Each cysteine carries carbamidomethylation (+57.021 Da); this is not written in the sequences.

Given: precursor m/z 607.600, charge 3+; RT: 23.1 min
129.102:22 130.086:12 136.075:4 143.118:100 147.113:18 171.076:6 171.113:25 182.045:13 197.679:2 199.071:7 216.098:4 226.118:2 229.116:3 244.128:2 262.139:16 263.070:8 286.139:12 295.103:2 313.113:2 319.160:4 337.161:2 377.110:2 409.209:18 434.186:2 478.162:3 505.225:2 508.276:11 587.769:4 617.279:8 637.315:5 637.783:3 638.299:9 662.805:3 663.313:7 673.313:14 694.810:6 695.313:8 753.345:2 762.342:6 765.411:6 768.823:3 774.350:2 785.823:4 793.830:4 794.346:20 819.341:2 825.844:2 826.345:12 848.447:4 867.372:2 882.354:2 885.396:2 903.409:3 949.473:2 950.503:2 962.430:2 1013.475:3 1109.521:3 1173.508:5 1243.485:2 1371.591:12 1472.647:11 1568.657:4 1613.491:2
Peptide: GLDM(ox)NTCTM(ox)KEVFDK, 0.99
Modifications: oxidation on M4 and oxidation on M9
Chemical formula: C74H121N19O28S3
Calculated mass: 1819.7791 Da
Bond coverage: 11 of 14
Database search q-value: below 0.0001
Source protein: Rab GDP dissociation inhibitor (SMACR_01701, A0A8S9A132)
Protein's organism: Sordaria macrospora
Observed mass: 1819.778 Da
Order taken from the database: G1-L2, C7-M9
Identified fragments: 143.118 = a2; 171.113 = b2; 129.102 = y1-H2O; 409.209 = y3; 147.113 = y1; 262.139 = y2; 130.086 = y1-NH3; 1371.591 = y11-NH3; 286.139 = b3; 508.276 = y4; 263.070 = int. DM(ox); 695.313 = y11(2+) isotope; 765.411 = y6; 694.810 = y11(2+); 637.315 = y5; 1173.508 = y9; 216.098 = int. NT; 319.160 = y5(2+); 848.447 = y7-CH4SO; 478.162 = int. DM(ox)NT; 637.783 = y10(2+); 1109.521 = y9-CH4SO; 229.116 = int. LD; 244.128 = y2-H2O; 377.110 = int. DM(ox)N; 825.844 = y13(2+)

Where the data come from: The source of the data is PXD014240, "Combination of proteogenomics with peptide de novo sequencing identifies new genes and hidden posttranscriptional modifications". The sample comes from Sordaria macrospora. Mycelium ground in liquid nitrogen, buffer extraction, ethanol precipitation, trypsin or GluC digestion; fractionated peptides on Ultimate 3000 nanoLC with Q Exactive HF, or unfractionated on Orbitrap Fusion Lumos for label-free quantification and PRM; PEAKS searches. The sample: strain: R19027 (wild type); genotype: wild type; genome: PRJNA391581; material: mycelium; time: 7 days; medium: BMM liquid medium; method: trypsin digestion, pH 8. Proteolysis: trypsin.